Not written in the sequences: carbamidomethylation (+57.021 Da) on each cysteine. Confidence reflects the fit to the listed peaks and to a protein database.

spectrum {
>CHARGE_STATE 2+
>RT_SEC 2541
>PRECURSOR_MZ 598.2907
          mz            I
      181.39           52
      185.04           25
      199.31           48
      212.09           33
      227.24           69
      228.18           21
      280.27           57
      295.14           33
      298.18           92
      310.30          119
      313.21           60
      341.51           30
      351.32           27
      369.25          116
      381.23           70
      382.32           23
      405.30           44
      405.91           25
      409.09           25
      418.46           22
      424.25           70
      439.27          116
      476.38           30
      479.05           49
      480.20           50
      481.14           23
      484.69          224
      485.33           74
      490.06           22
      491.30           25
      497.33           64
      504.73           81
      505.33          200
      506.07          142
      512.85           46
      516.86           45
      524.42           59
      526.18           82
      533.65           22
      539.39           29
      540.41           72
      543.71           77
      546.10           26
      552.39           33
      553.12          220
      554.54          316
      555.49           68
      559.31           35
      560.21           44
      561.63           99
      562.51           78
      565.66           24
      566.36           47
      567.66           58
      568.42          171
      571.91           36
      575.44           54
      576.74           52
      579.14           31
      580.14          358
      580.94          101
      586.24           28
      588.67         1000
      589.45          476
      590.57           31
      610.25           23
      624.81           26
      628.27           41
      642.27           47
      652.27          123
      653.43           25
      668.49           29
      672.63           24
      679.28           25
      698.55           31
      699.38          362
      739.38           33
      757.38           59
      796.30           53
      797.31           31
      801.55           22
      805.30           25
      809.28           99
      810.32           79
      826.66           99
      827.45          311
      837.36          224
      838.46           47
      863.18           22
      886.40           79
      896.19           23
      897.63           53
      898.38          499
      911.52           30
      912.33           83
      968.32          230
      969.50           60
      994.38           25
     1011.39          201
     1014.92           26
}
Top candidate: SPLAQMEEER[Label:13C(6)]
Conf.: very strong
Share of listed intensity explained: 26% | Backbone bonds with an ion: 7 of 9 | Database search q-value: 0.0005 | Source protein: Septin-7 (Septin7, O55131) | Protein positions: 333-342 | Protein's organism: Mus musculus | Neutral mass: 1194.567 Da
Fragment annotation: 898.38 is y7 | 699.38 is y5 | 827.45 is y6 | 1011.39 is y8 | 568.42 is y4 | 310.30 is y2 | 369.25 is b4 | 439.27 is y3 | 298.18 is b3 | 886.40 is b8 | 497.33 is b5 | 757.38 is b7 | 280.27 is b3-H2O | 628.27 is b6 | 739.38 is b7-H2O | 351.32 is b4-H2O | 185.04 is b2

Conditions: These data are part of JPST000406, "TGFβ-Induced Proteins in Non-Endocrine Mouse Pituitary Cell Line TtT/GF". organism=Mus musculus. Recorded for this sample: strain: TtT/GF; material: cultured cells; silac mix: vehicle (light) and SB431542 TGFβ receptor I inhibitor (heavy); fraction: fraction 4. Peptides were produced with trypsin as the protease. What were the spectra measured on? LTQ Orbitrap. Fragment tolerance: 0.5 m/z.